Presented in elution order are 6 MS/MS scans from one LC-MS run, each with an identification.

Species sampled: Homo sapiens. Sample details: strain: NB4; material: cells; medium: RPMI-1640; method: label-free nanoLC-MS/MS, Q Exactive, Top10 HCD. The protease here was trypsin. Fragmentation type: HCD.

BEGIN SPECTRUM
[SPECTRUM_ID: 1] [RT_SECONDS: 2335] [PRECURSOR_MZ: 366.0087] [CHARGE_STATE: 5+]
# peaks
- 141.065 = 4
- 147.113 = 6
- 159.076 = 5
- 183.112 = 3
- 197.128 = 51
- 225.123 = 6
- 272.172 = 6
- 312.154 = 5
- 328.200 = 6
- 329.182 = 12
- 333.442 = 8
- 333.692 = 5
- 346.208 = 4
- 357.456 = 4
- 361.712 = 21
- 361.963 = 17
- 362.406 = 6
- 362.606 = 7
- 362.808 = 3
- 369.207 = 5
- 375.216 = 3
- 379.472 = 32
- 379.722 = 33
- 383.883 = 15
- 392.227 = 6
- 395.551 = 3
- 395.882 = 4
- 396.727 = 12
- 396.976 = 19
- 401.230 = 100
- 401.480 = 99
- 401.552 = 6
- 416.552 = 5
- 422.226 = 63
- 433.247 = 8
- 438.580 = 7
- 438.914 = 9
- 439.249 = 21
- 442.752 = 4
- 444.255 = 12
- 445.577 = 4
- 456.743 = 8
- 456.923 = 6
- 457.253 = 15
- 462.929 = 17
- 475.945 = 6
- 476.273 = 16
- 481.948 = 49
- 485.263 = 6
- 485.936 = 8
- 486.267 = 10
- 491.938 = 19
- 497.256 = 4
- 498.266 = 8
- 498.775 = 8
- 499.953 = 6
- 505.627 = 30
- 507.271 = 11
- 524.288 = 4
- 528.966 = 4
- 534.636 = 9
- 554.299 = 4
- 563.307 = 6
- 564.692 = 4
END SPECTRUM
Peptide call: (-17.03)-QLSALHRAPRPTRPDK
Assignment confidence: strong
Formula: C79H132N28O22
Precursor error: +0.0 ppm
Species: Homo sapiens
Neutral mass: 1825.007 Da
Order not fixed by the main ion series: Q1-L2, H6-D15
Fragment ions: 147.113 (y1), 444.255 (y11(3+)), 481.948 (y12(3+)), 505.627 (y13(3+)), 534.636 (y14(3+)), 225.123 (b2), 312.154 (b3), 498.266 (y4-NH3), 422.226 (b8-NH3(2+)), 197.128 (a2), 362.406 (precursor-H2O(5+)), 362.606 (precursor-NH3(5+)), 362.808 (precursor-NH3(5+) M+1)

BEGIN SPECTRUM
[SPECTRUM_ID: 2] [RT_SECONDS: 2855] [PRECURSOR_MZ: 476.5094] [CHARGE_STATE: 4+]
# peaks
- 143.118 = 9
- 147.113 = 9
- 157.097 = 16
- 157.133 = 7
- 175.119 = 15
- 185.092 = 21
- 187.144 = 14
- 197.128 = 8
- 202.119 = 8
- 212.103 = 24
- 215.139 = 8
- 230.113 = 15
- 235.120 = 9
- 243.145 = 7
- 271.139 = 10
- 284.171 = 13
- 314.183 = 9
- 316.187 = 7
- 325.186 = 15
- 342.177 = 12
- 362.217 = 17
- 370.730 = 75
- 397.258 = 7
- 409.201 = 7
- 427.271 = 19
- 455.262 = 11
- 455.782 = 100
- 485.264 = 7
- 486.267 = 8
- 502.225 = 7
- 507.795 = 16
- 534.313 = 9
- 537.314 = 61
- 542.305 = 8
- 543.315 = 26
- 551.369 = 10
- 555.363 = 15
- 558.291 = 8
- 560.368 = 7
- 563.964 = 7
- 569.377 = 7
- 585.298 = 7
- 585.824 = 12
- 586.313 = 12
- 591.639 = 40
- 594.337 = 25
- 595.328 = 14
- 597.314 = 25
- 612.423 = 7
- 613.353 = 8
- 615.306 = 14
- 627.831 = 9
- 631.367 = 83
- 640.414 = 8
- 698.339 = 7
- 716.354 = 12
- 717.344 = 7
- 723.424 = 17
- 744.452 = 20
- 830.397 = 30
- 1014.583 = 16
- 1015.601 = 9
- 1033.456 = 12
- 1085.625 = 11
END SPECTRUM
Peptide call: LTRDETNYGIPQRALR
Assignment confidence: very strong
Formula: C81H135N27O26
Precursor error: +0.7 ppm
Species: Homo sapiens
Neutral mass: 1902.008 Da
Order not fixed by the main ion series: R3-D4, P11-L15
Fragment ions: 175.119 (y1), 370.730 (y6(2+)), 427.271 (y7(2+)), 455.782 (y8(2+)), 537.314 (y9(2+)), 594.337 (y10(2+)), 597.314 (y15(3+)), 215.139 (b2), 486.267 (b4), 615.306 (b5), 716.354 (b6), 830.397 (b7), 723.424 (y6-NH3), 362.217 (y6-NH3(2+)), 585.824 (y10-NH3(2+)), 197.128 (b2-H2O), 698.339 (b6-H2O), 1033.456 (b9-NH3), 187.144 (a2), 502.225 (internal TRDE)

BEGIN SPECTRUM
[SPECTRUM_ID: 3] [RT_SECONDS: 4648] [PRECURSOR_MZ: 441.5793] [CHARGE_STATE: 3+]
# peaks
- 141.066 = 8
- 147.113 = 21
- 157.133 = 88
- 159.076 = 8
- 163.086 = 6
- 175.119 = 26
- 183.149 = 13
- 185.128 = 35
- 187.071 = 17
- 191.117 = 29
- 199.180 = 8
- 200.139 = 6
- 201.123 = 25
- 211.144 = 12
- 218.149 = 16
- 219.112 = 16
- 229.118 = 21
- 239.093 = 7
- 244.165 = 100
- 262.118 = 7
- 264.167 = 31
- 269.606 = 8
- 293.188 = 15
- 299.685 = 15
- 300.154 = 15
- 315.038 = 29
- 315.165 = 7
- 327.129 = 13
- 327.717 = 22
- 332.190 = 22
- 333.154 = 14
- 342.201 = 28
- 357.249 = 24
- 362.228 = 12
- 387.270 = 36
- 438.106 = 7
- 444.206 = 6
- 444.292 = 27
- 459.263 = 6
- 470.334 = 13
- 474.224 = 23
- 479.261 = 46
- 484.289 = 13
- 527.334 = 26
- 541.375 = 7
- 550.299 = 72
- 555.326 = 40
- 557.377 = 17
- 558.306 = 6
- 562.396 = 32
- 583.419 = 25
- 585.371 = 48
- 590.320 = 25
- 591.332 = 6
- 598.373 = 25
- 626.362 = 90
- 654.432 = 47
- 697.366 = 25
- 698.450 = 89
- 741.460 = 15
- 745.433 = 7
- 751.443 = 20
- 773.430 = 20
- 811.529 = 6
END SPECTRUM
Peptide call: DLRGIAFAFNAK
Assignment confidence: very strong
Formula: C61H95N17O16
Precursor error: +1.4 ppm
Species: Homo sapiens
Neutral mass: 1321.716 Da
Order not fixed by the main ion series: D1-L2, R3-I5
Fragment ions: 147.113 (y1), 218.149 (y2), 332.190 (y3), 479.261 (y4), 550.299 (y5), 697.366 (y6), 229.118 (b2), 555.326 (b5), 626.362 (b6), 773.430 (b7), 200.139 (y2-H2O), 315.165 (y3-NH3), 201.123 (a2), 527.334 (a5), 745.433 (a7), 333.154 (internal AFN)

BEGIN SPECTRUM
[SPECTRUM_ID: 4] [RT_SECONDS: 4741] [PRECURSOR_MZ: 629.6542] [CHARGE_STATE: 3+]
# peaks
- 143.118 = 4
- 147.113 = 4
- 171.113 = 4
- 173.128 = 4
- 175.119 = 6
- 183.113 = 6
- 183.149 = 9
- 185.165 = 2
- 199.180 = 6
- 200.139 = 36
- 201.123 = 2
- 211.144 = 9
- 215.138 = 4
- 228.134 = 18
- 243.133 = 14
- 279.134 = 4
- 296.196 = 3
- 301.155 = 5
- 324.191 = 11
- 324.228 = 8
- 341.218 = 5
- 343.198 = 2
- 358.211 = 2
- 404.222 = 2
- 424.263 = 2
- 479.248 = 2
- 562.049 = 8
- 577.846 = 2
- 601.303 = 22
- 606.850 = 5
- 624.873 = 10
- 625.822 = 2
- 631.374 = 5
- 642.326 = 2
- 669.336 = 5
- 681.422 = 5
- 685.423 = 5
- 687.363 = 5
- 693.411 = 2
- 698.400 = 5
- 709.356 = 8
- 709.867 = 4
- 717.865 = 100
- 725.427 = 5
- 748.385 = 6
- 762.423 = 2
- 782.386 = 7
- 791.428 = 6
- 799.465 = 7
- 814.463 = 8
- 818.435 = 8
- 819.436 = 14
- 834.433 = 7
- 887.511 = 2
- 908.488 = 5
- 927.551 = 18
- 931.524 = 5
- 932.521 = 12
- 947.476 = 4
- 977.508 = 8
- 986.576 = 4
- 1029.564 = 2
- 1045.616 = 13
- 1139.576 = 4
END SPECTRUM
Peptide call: (-17.03)-QVLEPSFRQAFPNTNR
Assignment confidence: very strong
Formula: C84H127N25O25
Precursor error: -1.4 ppm
Species: Homo sapiens
Neutral mass: 1885.941 Da
Order not fixed by the main ion series: Q1-L3, F7-R8, Q9-A10, P12-N15
Fragment ions: 175.119 (y1), 601.303 (y5), 301.155 (y5(2+)), 947.476 (y8), 625.822 (y10(2+)), 669.336 (y11(2+)), 717.865 (y12(2+)), 782.386 (y13(2+)), 324.191 (b3), 1139.576 (b10), 709.356 (y12-NH3(2+)), 183.113 (a2), 296.196 (a3)

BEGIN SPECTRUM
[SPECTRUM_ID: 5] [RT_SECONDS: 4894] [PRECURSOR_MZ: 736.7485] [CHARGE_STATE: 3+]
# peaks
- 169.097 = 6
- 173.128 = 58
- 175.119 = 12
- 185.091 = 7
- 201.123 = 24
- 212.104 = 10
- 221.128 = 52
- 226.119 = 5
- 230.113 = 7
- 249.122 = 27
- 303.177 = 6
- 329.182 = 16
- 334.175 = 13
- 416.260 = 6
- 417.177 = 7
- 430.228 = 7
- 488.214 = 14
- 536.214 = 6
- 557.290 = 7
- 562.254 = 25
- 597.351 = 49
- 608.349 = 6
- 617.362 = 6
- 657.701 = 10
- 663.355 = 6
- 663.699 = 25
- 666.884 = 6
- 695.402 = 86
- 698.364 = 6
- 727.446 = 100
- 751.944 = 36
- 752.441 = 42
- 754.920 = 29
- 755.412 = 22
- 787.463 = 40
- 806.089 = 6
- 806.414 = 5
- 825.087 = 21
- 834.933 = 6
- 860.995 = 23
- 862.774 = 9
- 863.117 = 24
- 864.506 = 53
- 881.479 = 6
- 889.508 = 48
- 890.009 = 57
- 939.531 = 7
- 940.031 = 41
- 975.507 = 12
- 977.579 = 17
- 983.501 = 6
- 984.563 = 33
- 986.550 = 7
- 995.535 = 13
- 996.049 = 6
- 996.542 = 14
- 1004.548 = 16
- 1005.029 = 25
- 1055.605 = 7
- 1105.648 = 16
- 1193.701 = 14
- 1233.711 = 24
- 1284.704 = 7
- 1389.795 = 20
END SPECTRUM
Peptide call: SLQTGFAIGVQQLHPTLIQR picked at isotope +1
Assignment confidence: strong
Formula: C99H163N29O28
Species: Homo sapiens
Neutral mass: 2207.224 Da (M+1 peak)
Order not fixed by the main ion series: S1-L2, Q12-L13, P15-L17
Fragment ions: 175.119 (y1), 303.177 (y2), 416.260 (y3), 727.446 (y6), 864.506 (y7), 1105.648 (y9), 1233.711 (y10), 617.362 (y10(2+)), 666.884 (y11(2+)), 1389.795 (y12), 695.402 (y12(2+)), 751.944 (y13(2+)), 787.463 (y14(2+)), 860.995 (y15(2+)), 889.508 (y16(2+)), 940.031 (y17(2+)), 201.123 (b2), 329.182 (b3), 430.228 (b4), 608.349 (y10-H2O(2+)), 173.128 (a2), 212.104 (internal QT-H2O), 230.113 (internal QT), 752.441 (y13(2+) M+1), 890.009 (y16(2+) M+1)

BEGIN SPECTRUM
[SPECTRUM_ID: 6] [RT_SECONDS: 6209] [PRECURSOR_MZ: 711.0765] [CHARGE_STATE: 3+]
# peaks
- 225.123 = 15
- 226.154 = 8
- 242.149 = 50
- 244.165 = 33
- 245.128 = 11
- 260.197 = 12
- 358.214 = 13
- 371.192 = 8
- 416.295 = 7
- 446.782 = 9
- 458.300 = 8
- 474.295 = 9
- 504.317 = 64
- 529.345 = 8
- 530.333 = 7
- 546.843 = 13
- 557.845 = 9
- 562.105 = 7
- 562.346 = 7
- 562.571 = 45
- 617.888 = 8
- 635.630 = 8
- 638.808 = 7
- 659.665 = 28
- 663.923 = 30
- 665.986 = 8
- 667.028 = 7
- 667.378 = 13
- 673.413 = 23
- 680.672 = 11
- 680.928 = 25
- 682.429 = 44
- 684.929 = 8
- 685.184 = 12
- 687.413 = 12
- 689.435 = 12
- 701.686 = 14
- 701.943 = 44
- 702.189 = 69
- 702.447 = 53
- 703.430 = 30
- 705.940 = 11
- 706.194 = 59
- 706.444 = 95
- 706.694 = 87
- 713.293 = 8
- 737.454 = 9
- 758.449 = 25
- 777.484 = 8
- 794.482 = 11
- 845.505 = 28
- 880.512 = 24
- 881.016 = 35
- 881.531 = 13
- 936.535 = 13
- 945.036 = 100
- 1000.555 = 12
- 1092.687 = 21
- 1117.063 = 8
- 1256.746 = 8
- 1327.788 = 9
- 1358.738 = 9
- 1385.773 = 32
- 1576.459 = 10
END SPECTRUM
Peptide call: LQEATNFPLRPFVIPFLK picked at isotope +1
Assignment confidence: strong
Formula: C104H160N24O24
Neutral mass: 2130.208 Da (M+1 peak)
Order not fixed by the main ion series: L1-Q2, A4-N6, P8-I14, P15-F16, L17-K18
Fragment ions: 260.197 (y2), 504.317 (y4), 663.923 (y11(2+)), 737.454 (y12(2+)), 880.512 (y15(2+)), 945.036 (y16(2+)), 242.149 (b2), 371.192 (b3), 1000.555 (y17-NH3(2+)), 225.123 (b2-NH3), 358.214 (internal FPL), 881.016 (y15(2+) M+1)